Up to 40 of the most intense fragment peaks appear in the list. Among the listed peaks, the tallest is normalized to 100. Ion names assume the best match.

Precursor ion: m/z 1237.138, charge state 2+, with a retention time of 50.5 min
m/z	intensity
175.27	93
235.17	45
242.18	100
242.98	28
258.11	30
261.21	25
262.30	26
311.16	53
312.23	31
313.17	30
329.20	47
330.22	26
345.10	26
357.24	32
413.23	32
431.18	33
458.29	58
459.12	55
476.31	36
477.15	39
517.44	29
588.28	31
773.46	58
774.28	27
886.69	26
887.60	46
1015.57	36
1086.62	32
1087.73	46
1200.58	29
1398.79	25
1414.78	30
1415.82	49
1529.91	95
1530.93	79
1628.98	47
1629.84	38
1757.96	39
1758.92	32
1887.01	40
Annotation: y1 at 175.27, b2 at 242.18, b3-H2O at 311.16, b3 at 329.20, b4-H2O at 458.29, b4 at 476.31, y4 at 517.44, y6 at 773.46, y6 M+1 at 774.28, y7 at 886.69, y8 at 1015.57, y9 at 1086.62, y12 at 1414.78
Sequences that fit:
* IQSFIQEVNSQIAELQQNLDR (confidence 99%)
Molecular formula: C106H173N31O37; Backbone bonds with an ion: 10 of 20; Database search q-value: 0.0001; Source protein: ATP synthase subunit d, mitochondrial (LOC410557, A0A7M7GTN2); Species: Apis mellifera; Neutral mass: 2472.261 Da; Stretches of unproven order: I1-Q2, I5-N9, S10-I12, N18-D20

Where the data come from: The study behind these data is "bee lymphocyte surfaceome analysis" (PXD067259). Organism: Apis mellifera. Hemolymph hemocytes pelleted, washed with EDTA-DPBS or EDTA-ABC, cell-surface shaving with trypsin 1 h at 37°C, supernatant further digested 16 h, Omix tip cleanup; nano LC (uPAC column) on Orbitrap Exploris 240, 60 min DDA shotgun. Recorded for this sample: material: hemocytes; extract: cell-surface tryptic shaving peptides. Proteins were subjected to digestion with trypsin. Fragmentation was carried out by HCD, with Orbitrap Exploris 240 as the instrument. Fragment m/z values are accurate only to about 0.5.